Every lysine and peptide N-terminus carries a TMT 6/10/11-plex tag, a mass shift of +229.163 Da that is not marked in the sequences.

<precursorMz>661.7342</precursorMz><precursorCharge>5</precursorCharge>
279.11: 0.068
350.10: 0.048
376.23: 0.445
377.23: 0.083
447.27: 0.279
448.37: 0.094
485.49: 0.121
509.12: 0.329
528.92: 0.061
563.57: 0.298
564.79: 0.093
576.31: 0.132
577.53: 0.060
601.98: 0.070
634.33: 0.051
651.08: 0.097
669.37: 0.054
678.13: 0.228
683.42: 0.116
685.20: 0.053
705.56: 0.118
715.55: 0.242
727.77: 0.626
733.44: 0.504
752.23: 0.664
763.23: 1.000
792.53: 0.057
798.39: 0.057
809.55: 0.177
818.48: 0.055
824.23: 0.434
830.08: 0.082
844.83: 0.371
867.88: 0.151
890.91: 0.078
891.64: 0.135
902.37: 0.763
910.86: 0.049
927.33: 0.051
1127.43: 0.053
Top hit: APEAAAAEREEVAYDPEDETILEEAK (prob. 90%)
Mods: only the fixed ones
Chemical formula: C137[13C]8H228N32[15N]2O53
Precursor error: -1.6 ppm
Bond coverage: 11 of 25
Protein: Death-inducer obliterator 1 (DIDO1, Q9BTC0)
Observed mass: 3303.635 Da
What each peak is: 376.23 [y1]; 377.23 [y1 iso1]; 447.27 [y2]; 448.37 [y2 iso1]; 576.31 [y3]; 669.37 [b5]; 678.13 [b11++]; 705.56 [y4]; 727.77 [b12++]; 752.23 [y11++]; 763.23 [b13++]; 809.55 [y12++]; 818.48 [y5]; 844.83 [b14++]; 890.91 [y13++]; 902.37 [b15++]

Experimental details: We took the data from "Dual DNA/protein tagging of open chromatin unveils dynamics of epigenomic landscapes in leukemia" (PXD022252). Sample organism: Homo sapiens. The proteins underwent trypsin digestion. Run on LTQ Orbitrap, fragmented with CID. Fragment m/z values are accurate only to about 0.5.